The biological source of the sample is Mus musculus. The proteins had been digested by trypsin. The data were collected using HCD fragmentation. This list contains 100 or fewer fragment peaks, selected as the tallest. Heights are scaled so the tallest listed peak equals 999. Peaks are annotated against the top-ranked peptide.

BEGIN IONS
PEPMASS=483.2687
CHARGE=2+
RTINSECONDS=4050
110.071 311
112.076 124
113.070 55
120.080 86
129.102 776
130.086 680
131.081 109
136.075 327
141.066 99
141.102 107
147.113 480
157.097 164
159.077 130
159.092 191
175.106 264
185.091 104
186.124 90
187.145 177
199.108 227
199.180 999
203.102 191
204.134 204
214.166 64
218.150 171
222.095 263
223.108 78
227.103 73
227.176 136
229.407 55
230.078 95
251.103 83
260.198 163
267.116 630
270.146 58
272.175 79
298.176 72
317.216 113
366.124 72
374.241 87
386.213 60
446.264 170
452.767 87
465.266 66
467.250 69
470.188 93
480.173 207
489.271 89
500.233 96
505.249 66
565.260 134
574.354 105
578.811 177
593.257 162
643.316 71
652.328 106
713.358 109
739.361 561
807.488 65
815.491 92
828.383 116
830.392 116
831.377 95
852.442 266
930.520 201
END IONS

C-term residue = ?
K = lysine.

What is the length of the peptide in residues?
The peptide has 8 residues.

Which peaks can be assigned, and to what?
147.113: y1, 260.198: y2, 374.241: y3, 489.271: y4, 652.328: y5, 739.361: y6, 852.442: y7, 227.176: b2, 129.102: y1-H2O, 130.086: y1-NH3, 199.180: a2, 480.173: int. SYDN, 136.075: Y immonium

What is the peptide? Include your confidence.
#1 ILSYDNIK, probability 99%